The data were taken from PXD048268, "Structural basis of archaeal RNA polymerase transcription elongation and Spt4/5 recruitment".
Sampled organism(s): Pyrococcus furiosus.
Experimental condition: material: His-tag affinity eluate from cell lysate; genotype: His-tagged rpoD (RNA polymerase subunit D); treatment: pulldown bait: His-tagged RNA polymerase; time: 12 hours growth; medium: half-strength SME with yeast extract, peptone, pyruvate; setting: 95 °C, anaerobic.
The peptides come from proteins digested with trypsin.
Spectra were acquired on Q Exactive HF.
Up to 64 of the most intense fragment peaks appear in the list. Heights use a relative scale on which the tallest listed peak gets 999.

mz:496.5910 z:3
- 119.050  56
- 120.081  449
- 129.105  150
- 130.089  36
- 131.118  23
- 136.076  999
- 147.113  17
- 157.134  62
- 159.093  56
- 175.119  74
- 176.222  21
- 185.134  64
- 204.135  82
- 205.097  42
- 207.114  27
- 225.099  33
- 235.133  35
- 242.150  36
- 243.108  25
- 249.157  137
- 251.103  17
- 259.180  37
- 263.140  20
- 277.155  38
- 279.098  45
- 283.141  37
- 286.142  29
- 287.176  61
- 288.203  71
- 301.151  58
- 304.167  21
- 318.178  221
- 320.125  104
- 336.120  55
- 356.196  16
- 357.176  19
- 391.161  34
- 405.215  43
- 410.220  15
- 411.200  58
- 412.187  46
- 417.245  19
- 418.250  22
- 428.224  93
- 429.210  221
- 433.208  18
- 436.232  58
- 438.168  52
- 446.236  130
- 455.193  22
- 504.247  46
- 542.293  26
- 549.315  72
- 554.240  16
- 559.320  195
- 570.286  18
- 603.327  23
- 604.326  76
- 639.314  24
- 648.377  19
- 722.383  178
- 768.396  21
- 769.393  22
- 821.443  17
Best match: LAYDGFVYIQNGK
Chance of being right: 99%
Mass error: +3.7 ppm
Intensity explained: 66%
Backbone bonds with an ion: 6 of 12
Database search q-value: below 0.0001
What each peak is:
- 119.050  56 = ?
- 120.081  449 = imm(F)
- 129.105  150 = ?
- 130.089  36 = y1-17
- 131.118  23 = ?
- 136.076  999 = imm(Y)
- 147.113  17 = y1
- 157.134  62 = a2
- 159.093  56 = ?
- 175.119  74 = ?
- 176.222  21 = ?
- 185.134  64 = ?
- 204.135  82 = y2
- 205.097  42 = int. GF
- 207.114  27 = ?
- 225.099  33 = ?
- 235.133  35 = ?
- 242.150  36 = int. IQ
- 243.108  25 = int. QN
- 249.157  137 = ?
- 251.103  17 = int. YD-28
- 259.180  37 = ?
- 263.140  20 = int. VY
- 277.155  38 = int. YI
- 279.098  45 = int. YD
- 283.141  37 = ?
- 286.142  29 = ?
- 287.176  61 = ?
- 288.203  71 = ?
- 301.151  58 = y3-17
- 304.167  21 = int. GFV
- 318.178  221 = y3
- 320.125  104 = int. DGF
- 336.120  55 = int. YDG
- 356.196  16 = int. IQN
- 357.176  19 = ?
- 391.161  34 = ?
- 405.215  43 = int. YIQ
- 410.220  15 = ?
- 411.200  58 = ?
- 412.187  46 = ?
- 417.245  19 = ?
- 418.250  22 = ?
- 428.224  93 = y4-18
- 429.210  221 = y4-17
- 433.208  18 = ?
- 436.232  58 = ?
- 438.168  52 = ?
- 446.236  130 = y4
- 455.193  22 = ?
- 504.247  46 = ?
- 542.293  26 = y5-17
- 549.315  72 = ?
- 554.240  16 = ?
- 559.320  195 = y5
- 570.286  18 = ?
- 603.327  23 = ?
- 604.326  76 = ?
- 639.314  24 = ?
- 648.377  19 = ?
- 722.383  178 = y6
- 768.396  21 = ?
- 769.393  22 = ?
- 821.443  17 = ?